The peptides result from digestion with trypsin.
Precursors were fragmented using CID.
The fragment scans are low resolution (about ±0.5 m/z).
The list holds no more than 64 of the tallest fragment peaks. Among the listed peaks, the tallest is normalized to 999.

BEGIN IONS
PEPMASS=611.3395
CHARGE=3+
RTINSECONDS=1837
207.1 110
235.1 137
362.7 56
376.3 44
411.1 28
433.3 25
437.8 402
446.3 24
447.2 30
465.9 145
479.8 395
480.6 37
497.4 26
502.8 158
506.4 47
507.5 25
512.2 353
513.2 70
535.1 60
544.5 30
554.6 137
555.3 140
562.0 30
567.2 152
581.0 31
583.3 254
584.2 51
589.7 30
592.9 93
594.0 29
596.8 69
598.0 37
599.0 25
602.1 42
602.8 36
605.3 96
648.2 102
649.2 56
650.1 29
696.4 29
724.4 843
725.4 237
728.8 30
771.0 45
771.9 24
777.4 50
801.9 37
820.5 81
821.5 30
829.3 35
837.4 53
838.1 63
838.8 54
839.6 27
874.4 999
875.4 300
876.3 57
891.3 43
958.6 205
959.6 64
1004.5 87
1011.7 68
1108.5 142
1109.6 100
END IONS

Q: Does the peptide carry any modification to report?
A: Yes, list a TMT 6/10/11-plex tag on the N-terminus and carbamidomethylation on C11.

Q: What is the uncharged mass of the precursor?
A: (m/z − 1.00728) × 3 = 1830.997 Da.

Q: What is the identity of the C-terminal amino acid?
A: The residue is arginine (R).

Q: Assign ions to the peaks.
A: 535.1 y4; 648.2 y5; 777.4 y6; 874.4 y7; 437.8 y7++; 506.4 y8++; 1108.5 y9; 555.3 y9++; 502.8 y13+++; 512.2 b3; 724.4 b5; 958.6 b7; 479.8 b7++; 592.9 b9++; 829.3 b13++; 820.5 b13-H2O++; 583.3 a4; 696.4 a5; 605.3 precursor-H2O+++; 513.2 b3 M+1; 649.2 y5 M+1; 725.4 b5 M+1; 875.4 y7 M+1; 959.6 b7 M+1; 1109.6 y9 M+1

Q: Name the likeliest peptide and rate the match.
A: [TMT6plex]-PGQVLPHPELC[Carbamidomethyl]TVR
Assignment confidence: high, 99%
Other contenders: none found

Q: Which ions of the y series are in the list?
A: y4, y5, y6, y7, y8, y9 and y13.

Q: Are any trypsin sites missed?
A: None.

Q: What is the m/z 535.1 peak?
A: m/z 535.1 is assigned as y4, that is, the last 4 residues (CTVR), charge 1+.

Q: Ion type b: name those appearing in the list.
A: b3, b5, b7, b9 and b13.